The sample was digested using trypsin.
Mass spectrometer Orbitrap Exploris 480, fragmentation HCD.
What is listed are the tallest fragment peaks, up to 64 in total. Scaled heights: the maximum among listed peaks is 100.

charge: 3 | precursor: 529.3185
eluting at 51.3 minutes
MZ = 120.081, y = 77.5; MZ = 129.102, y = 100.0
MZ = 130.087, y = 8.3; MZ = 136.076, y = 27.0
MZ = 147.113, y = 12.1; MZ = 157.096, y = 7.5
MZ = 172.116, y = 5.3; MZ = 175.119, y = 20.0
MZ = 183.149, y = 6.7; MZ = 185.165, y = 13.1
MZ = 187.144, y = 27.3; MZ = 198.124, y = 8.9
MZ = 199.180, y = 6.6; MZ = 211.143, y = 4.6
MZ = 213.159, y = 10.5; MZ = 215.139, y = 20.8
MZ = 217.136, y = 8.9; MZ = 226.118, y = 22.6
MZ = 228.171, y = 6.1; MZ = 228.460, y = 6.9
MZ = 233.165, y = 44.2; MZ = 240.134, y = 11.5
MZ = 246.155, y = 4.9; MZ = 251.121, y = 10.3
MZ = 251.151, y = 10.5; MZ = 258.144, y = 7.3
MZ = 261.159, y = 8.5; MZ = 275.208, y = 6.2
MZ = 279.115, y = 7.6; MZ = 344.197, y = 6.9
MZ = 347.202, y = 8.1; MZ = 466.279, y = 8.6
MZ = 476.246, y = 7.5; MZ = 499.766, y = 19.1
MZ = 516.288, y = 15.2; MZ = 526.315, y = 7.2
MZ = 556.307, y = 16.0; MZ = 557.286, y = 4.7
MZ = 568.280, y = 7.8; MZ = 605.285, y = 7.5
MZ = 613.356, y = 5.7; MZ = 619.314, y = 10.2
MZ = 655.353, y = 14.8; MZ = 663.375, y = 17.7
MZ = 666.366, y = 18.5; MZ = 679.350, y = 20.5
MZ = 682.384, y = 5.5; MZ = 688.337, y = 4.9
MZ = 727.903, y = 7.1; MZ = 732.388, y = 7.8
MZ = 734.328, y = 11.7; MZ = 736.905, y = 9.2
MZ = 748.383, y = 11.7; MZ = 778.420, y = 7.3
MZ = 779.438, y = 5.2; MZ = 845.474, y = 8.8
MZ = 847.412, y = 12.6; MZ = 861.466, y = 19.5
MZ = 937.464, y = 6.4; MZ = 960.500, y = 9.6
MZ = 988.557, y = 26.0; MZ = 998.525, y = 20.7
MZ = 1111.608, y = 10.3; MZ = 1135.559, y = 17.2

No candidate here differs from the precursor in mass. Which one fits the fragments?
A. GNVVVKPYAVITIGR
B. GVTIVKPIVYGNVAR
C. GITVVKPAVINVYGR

B, that is, GVTIVKPIVYGNVAR.

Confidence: 99%
Fragment matches:
- 129.102: a_2
- 136.076: Y immonium
- 157.096: b_2
- 175.119: y_1
- 240.134: b_3-H2O
- 246.155: y_2
- 258.144: b_3
- 516.288: y_5
- 679.350: y_6
- 778.420: y_7
- 988.557: y_9
Likely also present: IRQQEIEEKLIEEETAR, 4+, precursor 529.28. Ions: y_3 347.202, y_4 476.246, y_5 605.285, b_5 655.353, y_6 734.328, y_7 847.412, y_8 960.500